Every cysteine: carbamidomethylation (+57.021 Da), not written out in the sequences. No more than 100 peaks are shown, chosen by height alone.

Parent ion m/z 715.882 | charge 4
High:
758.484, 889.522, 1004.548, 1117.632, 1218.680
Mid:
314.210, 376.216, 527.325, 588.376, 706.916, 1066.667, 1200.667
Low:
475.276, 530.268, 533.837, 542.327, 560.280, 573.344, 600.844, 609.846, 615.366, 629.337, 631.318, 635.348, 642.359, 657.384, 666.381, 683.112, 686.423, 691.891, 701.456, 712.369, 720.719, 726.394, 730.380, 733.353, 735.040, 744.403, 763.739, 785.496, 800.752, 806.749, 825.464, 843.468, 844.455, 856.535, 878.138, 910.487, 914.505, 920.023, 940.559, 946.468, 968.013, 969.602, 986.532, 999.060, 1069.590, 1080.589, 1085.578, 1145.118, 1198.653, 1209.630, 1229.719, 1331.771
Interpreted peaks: y(5) (527.325); y(6) (642.359); y(9) (940.559); y(10) (1069.590); y(11) (1198.653); y(12)^2+ (635.348); y(13)^2+ (691.891); y(17)^2+ (920.023); y(19)^2+ (999.060); y(19)^3+ (666.381); y(20)^2+ (1080.589); y(20)^3+ (720.719); y(21)^2+ (1145.118); y(21)^3+ (763.739); y(22)^2+ (1209.630); y(22)^3+ (806.749); y(23)^3+ (844.455); y(24)^3+ (878.138); y(25)^3+ (910.487); y(25)^4+ (683.112)
Putative peptide: MPTLEEYGTNLTKLAEEGKLDPVVGR
Match confidence: 0.90
Modifications: none; Chemical formula: C125H206N32O42S; Calculated mass: 2859.4688 Da; Cleavages seen: 15 of 25; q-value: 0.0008; Observed mass: 2859.499 Da; Order taken from the database: G8-T9, N10-K13, G18-L20, P22-R26
Probably mixed in: VITLDMGLLVAGTK (2+), giving b(3) (314.210); y(6) (588.376); y(7) (701.456); b(7) (730.380); y(8) (758.484); b(8) (843.468); y(9) (889.522); y(10) (1004.548); y(11) (1117.632); y(12) (1218.680); y(13) (1331.771)

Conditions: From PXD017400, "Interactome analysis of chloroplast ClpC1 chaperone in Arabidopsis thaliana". The sample originates from Arabidopsis thaliana. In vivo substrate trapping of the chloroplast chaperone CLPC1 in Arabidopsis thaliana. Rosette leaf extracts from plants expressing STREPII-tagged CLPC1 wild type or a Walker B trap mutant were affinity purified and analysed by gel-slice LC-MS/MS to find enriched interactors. Sample conditions: material: rosette leaf, StrepTactin affinity eluate. Peptides were produced with trypsin as the protease. What were the spectra measured on? Q Exactive.